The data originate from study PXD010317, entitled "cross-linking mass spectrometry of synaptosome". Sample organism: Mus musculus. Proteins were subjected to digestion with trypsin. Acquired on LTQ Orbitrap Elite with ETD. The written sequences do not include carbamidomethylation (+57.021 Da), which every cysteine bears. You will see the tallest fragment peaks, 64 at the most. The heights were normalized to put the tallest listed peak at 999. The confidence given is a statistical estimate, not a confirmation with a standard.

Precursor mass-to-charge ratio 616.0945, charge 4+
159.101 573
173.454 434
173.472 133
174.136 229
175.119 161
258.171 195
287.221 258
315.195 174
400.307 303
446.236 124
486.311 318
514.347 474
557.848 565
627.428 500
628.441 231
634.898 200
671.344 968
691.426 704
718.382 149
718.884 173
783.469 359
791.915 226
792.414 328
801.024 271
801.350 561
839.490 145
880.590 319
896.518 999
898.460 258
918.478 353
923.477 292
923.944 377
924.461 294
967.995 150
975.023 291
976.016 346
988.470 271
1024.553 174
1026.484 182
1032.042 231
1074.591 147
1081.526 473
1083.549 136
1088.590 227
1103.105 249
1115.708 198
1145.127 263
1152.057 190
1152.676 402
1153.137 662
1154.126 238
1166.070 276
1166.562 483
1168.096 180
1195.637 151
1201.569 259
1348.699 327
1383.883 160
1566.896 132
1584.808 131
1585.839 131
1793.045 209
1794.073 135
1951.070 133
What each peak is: {"159.101": "z1", "174.136": "c1", "175.119": "y1", "258.171": "z2", "287.221": "c2", "315.195": "z3", "400.307": "c3", "446.236": "z4", "514.347": "c4", "557.848": "c10^2", "627.428": "c5", "634.898": "c12^2", "671.344": "z6", "691.426": "c13^2", "783.469": "c15^2", "791.915": "z15^2", "792.414": "z15^2+i", "880.590": "c8", "896.518": "c17^2", "918.478": "z18^2", "975.023": "z19^2", "1032.042": "z20^2", "1074.591": "c20^2", "1081.526": "z10", "1088.590": "z21^2", "1103.105": "c21^2", "1145.127": "z22^2", "1348.699": "z13"}
Match: RIINLGPVHPGPLSPEPQPMGVR [confident, 99%]
Calculated mass: 2460.3424 Da
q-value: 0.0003
Protein: Type 1 phosphatidylinositol 4,5-bisphosphate 4-phosphatase (Pip4p1, Q3TWL2)
Position in protein: 156-178
Organism: Mus musculus